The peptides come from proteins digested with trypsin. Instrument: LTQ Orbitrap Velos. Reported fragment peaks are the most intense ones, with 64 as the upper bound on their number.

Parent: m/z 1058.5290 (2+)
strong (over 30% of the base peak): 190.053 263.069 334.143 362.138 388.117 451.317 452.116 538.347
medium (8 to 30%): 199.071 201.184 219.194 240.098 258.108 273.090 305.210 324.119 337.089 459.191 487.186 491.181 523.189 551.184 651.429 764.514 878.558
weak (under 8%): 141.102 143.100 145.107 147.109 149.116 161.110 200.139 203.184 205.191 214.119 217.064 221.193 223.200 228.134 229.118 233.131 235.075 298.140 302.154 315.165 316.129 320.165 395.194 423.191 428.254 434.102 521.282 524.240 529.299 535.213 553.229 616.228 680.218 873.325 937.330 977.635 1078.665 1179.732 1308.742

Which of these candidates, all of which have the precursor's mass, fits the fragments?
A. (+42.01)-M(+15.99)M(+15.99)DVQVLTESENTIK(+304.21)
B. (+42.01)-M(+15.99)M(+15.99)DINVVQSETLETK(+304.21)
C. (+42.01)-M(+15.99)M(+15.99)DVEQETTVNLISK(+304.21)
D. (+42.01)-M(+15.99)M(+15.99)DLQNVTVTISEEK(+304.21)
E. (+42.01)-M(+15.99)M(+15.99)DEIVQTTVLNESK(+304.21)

(+42.01)-M(+15.99)M(+15.99)DVEQETTVNLISK(+304.21), listed as C. b and y ions matched to peaks: 5 for A, 4 for B, 15 for C, 4 for D and 5 for E.

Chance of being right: 0.99
Assigned peaks: 190.053 [b1+] | 200.139 [int NL-CO] | 214.119 [int VN] | 228.134 [int NL] | 229.118 [int VE] | 235.075 [int M(+15.99)D-CO] | 240.098 [int EQ-H2O] | 258.108 [int EQ] | 263.069 [int M(+15.99)D] | 273.090 [b2-CH4SO+] | 305.210 [intact tag] | 315.165 [int TVN] | 337.089 [b2+] | 362.138 [int M(+15.99)DV] | 388.117 [b3-CH4SO+] | 434.102 [b3-H2O+] | 451.317 [y1+] | 452.116 [b3+] | 487.186 [b4-CH4SO+] | 491.181 [int M(+15.99)DVE] | 523.189 [a4+] | 538.347 [y2+] | 551.184 [b4+] | 616.228 [b5-CH4SO+] | 651.429 [y3+] | 680.218 [b5+] | 764.514 [y4+] | 873.325 [b7-CH4SO+] | 878.558 [y5+] | 937.330 [b7+] | 977.635 [y6+] | 1078.665 [y7+] | 1179.732 [y8+] | 1308.742 [y9+]